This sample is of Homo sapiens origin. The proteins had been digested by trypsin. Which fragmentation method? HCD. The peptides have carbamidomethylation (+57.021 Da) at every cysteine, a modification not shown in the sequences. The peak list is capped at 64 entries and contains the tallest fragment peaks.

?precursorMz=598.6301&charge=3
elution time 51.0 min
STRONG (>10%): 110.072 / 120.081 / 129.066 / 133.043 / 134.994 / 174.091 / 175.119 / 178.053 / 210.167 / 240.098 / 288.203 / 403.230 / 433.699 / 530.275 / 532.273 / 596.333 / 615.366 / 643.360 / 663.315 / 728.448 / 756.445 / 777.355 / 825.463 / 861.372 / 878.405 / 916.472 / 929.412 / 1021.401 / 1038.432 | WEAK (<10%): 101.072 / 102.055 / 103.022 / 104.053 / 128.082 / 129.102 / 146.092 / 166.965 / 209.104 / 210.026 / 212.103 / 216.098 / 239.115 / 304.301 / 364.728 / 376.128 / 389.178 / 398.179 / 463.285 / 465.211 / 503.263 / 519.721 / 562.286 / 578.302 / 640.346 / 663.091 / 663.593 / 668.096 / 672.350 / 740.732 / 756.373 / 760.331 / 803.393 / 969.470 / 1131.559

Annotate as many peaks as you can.
175.12 -> y1; 288.20 -> y2; 403.23 -> y3; 532.27 -> y4; 663.32 -> y5; 777.36 -> y6; 389.18 -> y6^2; 878.41 -> y7; 1038.43 -> y8; 519.72 -> y8^2; 530.28 -> b4; 643.36 -> b5; 756.45 -> b6; 916.47 -> b7; 1131.56 -> b9; 760.33 -> y6-NH3; 861.37 -> y7-NH3; 1021.40 -> y8-NH3; 615.37 -> a5; 728.45 -> a6; 216.10 -> internal TN; 376.13 -> internal CTN; 102.06 -> imm. E; 104.05 -> imm. M; 133.04 -> imm. C(cam)

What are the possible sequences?
#1 LREMLICTNMEDLR - very strong

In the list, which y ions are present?
y1, y2, y3, y4, y5, y6, y7 and y8.